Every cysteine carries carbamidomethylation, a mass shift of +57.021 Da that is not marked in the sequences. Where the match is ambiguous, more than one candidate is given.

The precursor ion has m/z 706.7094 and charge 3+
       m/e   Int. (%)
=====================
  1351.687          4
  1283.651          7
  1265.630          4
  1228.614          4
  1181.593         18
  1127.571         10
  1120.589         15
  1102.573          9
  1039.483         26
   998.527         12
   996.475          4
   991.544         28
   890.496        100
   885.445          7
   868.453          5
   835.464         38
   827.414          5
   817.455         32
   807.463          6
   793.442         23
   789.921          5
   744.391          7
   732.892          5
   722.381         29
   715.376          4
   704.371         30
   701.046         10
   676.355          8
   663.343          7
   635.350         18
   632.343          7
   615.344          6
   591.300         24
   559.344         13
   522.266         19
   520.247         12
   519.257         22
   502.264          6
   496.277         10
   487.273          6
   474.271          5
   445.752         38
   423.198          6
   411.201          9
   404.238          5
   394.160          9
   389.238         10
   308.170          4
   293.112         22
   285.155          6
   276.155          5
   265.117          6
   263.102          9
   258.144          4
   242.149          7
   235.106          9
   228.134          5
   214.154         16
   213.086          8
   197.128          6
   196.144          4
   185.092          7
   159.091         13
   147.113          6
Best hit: unassigned

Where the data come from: Digestion was done with trypsin. Acquisition instrument: Q Exactive Plus.